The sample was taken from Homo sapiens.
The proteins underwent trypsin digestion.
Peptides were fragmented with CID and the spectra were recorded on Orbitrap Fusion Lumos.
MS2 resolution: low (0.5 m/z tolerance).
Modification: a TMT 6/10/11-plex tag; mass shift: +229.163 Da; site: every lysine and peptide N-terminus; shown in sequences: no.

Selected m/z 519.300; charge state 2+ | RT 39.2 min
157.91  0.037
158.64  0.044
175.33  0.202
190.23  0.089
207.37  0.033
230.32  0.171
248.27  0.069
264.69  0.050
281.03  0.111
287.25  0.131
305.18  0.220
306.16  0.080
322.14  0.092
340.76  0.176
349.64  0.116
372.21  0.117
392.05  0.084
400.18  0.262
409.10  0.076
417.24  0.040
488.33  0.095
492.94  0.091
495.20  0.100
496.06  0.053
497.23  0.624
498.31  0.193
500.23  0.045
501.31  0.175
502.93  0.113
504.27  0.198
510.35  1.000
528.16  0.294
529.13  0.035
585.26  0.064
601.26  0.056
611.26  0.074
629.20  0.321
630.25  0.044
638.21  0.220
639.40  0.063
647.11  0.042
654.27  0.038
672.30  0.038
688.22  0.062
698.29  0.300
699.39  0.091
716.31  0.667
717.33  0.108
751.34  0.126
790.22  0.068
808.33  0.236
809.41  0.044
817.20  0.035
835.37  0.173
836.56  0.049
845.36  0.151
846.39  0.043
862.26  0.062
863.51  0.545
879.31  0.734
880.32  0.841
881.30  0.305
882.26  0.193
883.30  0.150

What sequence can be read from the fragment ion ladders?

Precursor neutral mass is 1036.585 Da (m/z 519.300, charge state 2+).

y fragments, read from the C-terminus, starting with one water and one proton (19.018):
y2 322.14: +303.12 = a gap (could be F + R, or M(+15.99) + R, in either order)
y3 409.10: +86.96 = S
y5 638.21: +229.11 = a gap (could be D + N, or Q + T, in either order)
y6 751.34: +113.13 = L/I
Mass difference, last y ion to MH+: 286.25 = G with the terminal +229.16

Beginning at a proton (1.007), read the b ions from the N-terminus:
b1 287.25: +286.24 = G with the terminal +229.16
b2 400.18: +112.93 = L/I
b3 528.16: +127.98 = Q
b4 629.20: +101.04 = T
b5 716.31: +87.11 = S
b6 863.51: +147.20 = F
Last b -> MH+ - H2O (whole peptide): 156.07 = R

Matched to GIQTSFR, 1036.587 Da calc. The mass differences alone cannot distinguish L from I.

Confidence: confident, 99%
Matched peaks: 716.31 -> b5; 863.51 -> b6; 629.20 -> b4; 698.29 -> b5-H2O; 528.16 -> b3; 400.18 -> b2; 638.21 -> y5; 845.36 -> b6-H2O; 287.25 -> b1; 751.34 -> y6; 372.21 -> a2; 717.33 -> b5 isotope; 322.14 -> y2; 699.39 -> b5-H2O isotope; 392.05 -> y3-NH3; 409.10 -> y3; 611.26 -> b4-H2O; 639.40 -> y5 isotope; 601.26 -> a4; 500.23 -> a3; 630.25 -> b4 isotope; 529.13 -> b3 isotope